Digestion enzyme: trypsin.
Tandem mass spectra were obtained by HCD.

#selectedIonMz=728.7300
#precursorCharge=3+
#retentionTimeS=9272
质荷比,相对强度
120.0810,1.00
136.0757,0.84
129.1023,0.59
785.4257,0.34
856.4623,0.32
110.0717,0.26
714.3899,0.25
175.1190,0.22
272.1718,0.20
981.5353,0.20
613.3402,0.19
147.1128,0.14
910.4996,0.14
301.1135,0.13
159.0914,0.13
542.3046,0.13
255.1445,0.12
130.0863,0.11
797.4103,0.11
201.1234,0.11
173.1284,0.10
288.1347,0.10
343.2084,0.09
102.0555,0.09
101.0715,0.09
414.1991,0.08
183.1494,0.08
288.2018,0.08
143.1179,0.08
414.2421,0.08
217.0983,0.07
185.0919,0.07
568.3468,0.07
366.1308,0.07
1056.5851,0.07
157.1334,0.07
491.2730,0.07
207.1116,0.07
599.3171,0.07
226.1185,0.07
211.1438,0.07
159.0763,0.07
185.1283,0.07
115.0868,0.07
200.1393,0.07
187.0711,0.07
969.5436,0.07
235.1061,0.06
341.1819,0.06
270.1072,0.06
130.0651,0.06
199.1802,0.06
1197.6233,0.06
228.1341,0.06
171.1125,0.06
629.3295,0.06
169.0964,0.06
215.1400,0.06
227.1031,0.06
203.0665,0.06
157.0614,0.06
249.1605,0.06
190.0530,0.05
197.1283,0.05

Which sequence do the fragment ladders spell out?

Since the precursor at m/z 728.7300 has charge 3+, its neutral mass is 2183.168 Da.

Take water plus a proton (19.018) as the start and read the y series from the C-terminus:
y1 175.1190: +156.1012 = R
y2 272.1718: +97.0528 = P
y3 343.2084: +71.0366 = A
y4 414.2421: +71.0337 = A
y5 542.3046: +128.0625 = Q
y6 613.3402: +71.0356 = A
y7 714.3899: +101.0497 = T
y8 785.4257: +71.0358 = A
y9 856.4623: +71.0366 = A
y10 969.5436: +113.0813 = L/I
y11 1056.5851: +87.0415 = S
Remaining mass between the last y ion and MH+: 1127.59 = an unread stretch

Here is the b series, read from the N-terminus and starting from a proton (1.007):
b? 187.0711: +186.0638 = a gap that fits W, or A + D, or E + G (order open)
b? 301.1135: +114.0424 = N
b? 414.1991: +113.0856 = L/I
b? 629.3295: +215.1304 = a gap that fits K + S (order open)
b? 797.4103: +168.0808 = a gap that fits A + P (order open)
b? 910.4996: +113.0893 = L/I
b? 981.5353: +71.0357 = A

Across the two ladders, b 981.5353 to the complement of y 1056.5851: 147.06 = F

Result: [186.0638]NL[215.1304][168.0808]LAFSLAATAQAAPR, incomplete where a mass is shown. Each L may be isoleucine.

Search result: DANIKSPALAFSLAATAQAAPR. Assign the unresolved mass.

DA weighs 186.064, for the gap of 186.0638.
KS weighs 215.127, for the gap of 215.1304.
PA weighs 168.090, for the gap of 168.0808.
Calculated mass 2183.170 Da; observed 2183.168 Da.

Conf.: 0.99
Fragment ions: 175.12 (y1); 272.17 (y2); 343.21 (y3); 414.24 (y4); 542.30 (y5); 613.34 (y6); 714.39 (y7); 785.43 (y8); 856.46 (y9); 969.54 (y10); 1056.59 (y11); 187.07 (b2); 301.11 (b3); 414.20 (b4); 629.33 (b6); 797.41 (b8); 910.50 (b9); 981.54 (b10); 491.27 (b10++); 255.14 (y2-NH3); 1197.62 (b12-H2O); 599.32 (b12-H2O++); 159.08 (a2); 157.13 (int. AL-CO); 169.10 (int. PA); 173.13 (int. SL-CO); 185.09 (int. SP); 185.13 (int. AL); 200.14 (int. NI-CO); 201.12 (int. SL); 207.11 (int. FS-CO); 217.10 (int. FS-H2O); 228.13 (int. NI); 235.11 (int. FS); 101.07 (imm. Q); 120.08 (imm. F)